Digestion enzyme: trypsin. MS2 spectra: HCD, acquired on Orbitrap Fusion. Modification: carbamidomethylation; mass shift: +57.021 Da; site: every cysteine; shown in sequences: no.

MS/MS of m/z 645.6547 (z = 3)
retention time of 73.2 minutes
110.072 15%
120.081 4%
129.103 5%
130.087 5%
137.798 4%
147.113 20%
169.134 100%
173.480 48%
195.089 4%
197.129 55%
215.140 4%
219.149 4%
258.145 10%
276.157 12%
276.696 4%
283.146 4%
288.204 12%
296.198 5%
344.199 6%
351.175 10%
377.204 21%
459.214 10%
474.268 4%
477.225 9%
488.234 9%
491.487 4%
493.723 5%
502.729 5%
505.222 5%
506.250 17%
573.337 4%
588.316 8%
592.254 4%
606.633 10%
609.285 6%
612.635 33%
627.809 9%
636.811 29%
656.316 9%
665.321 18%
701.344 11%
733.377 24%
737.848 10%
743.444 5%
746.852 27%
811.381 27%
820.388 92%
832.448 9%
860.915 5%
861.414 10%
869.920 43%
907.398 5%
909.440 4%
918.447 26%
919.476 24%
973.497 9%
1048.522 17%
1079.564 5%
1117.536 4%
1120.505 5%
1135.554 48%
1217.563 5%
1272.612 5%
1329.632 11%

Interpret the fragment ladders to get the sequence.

Given a precursor m/z of 645.6547 and a charge of 3+, the neutral mass equals 1933.942 Da.

Beginning at water plus a proton (19.018), read the y ions from the C-terminus:
y1 147.113: +128.095 = K
y2 276.157: +129.044 = E
y3 377.204: +101.047 = T
y4 506.250: +129.046 = E
y6 733.377: +227.127 = maybe A + R, or L/I + N, or Q + V; order not shown
y7 832.448: +99.071 = V
y8 919.476: +87.028 = S
y9 1048.522: +129.046 = E
y10 1135.554: +87.032 = S
y11 1272.612: +137.058 = H
y12 1329.632: +57.020 = G
MH+ - last y ion: 605.32 = residues not identified by this step

For the b series, read from the N-terminus and start from a proton (1.007):
b2 197.129: +196.122 = maybe P + V; order not shown
b3 296.198: +99.069 = V

Given the precursor mass, the b ion at 296.198 and the y ion at 1329.632 break bonds that are 310.13 apart: maybe F + Y; order not shown

What the steps support is <196.122>V<310.13>GHSESV<227.127>ETEK; they leave the rest open.

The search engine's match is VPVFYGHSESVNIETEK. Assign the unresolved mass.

196.122 Da is VP, whose residues add up to 196.121.
310.13 Da is FY, whose residues add up to 310.132.
227.127 Da is NI, whose residues add up to 227.127.
Whole peptide: calculated 1933.942 Da, measured 1933.942.

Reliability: 0.99
Assignments: y1 at 147.113 | y2 at 276.157 | y3 at 377.204 | y4 at 506.250 | y6 at 733.377 | y7 at 832.448 | y8 at 919.476 | y9 at 1048.522 | y10 at 1135.554 | y11 at 1272.612 | y11^2 at 636.811 | y12 at 1329.632 | y12^2 at 665.321 | y13^2 at 746.852 | y14^2 at 820.388 | y15^2 at 869.920 | y16^2 at 918.447 | y16^3 at 612.635 | b2 at 197.129 | b3 at 296.198 | y1-18 at 129.103 | y1-17 at 130.087 | y2-18 at 258.145 | y4-18 at 488.234 | y10-18 at 1117.536 | y11-18^2 at 627.809 | y12-18^2 at 656.316 | y13-18^2 at 737.848 | y14-18^2 at 811.381 | y15-18^2 at 860.915 | y15-17^2 at 861.414 | y16-18^2 at 909.440 | b5-18 at 588.316 | a2 at 169.134 | internal GH at 195.089 | internal PVF at 344.199 | internal FYGH at 505.222 | internal PVFYGH at 701.344 | imm. H at 110.072 | imm. F at 120.081